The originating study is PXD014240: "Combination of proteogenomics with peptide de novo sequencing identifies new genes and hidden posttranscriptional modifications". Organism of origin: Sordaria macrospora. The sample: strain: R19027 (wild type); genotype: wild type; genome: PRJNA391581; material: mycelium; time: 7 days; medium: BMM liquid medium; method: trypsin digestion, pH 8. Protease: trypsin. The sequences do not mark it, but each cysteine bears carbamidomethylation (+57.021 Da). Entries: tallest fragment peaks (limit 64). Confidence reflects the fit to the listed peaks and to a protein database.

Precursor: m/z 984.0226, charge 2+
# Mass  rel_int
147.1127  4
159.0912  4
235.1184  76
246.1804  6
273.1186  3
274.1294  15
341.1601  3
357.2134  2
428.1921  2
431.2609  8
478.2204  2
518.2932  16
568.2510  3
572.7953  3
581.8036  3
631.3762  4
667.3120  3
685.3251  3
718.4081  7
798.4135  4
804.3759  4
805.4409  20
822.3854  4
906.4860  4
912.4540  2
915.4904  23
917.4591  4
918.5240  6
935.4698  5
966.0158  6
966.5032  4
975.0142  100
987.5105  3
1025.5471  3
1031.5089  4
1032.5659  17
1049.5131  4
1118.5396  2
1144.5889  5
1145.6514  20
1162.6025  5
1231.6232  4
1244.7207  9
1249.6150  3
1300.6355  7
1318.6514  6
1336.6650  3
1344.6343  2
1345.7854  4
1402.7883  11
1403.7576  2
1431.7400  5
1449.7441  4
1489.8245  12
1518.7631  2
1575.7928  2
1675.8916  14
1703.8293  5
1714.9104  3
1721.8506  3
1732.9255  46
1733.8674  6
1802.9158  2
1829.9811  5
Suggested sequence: HPGWSGTVINISSISGQVK
P(correct): 0.99
Monoisotopic mass: 1966.0272 Da
Intensity explained: 89%
Backbone bonds with an ion: 16 of 18
Source protein: Uncharacterized protein (SMACR_06851, A0A8S8ZPC3)
Organism: Sordaria macrospora
Neutral mass: 1966.031 Da
Peak identities:
m/z 147.1127: y1
m/z 159.0912: immonium W
m/z 235.1184: b2
m/z 246.1804: y2
m/z 273.1186: internal SGQ
m/z 274.1294: b3-H2O
m/z 341.1601: internal PGW
m/z 357.2134: y3-NH3
m/z 428.1921: internal PGWS
m/z 431.2609: y4
m/z 478.2204: b4
m/z 518.2932: y5
m/z 572.7953: b11-H2O²⁺
m/z 581.8036: b11²⁺
m/z 631.3762: y6
m/z 718.4081: y7
m/z 804.3759: b8-H2O
m/z 805.4409: y8
m/z 822.3854: b8
m/z 906.4860: y18-H2O²⁺
m/z 915.4904: y18²⁺
m/z 917.4591: b9-H2O
m/z 918.5240: y9
m/z 935.4698: b9
m/z 975.0142: prec-H2O²⁺
m/z 1031.5089: b10-H2O
m/z 1032.5659: y10
m/z 1049.5131: b10
m/z 1144.5889: b11-H2O
m/z 1145.6514: y11
m/z 1162.6025: b11
m/z 1231.6232: b12-H2O
m/z 1244.7207: y12
m/z 1318.6514: b13-H2O
m/z 1336.6650: b13
m/z 1402.7883: y14
m/z 1431.7400: b14-H2O
m/z 1449.7441: b14
m/z 1489.8245: y15
m/z 1518.7631: b15-H2O
m/z 1575.7928: b16-H2O
m/z 1675.8916: y16
m/z 1714.9104: y17-H2O
m/z 1721.8506: b17
m/z 1732.9255: y17
m/z 1802.9158: b18-H2O
m/z 1829.9811: y18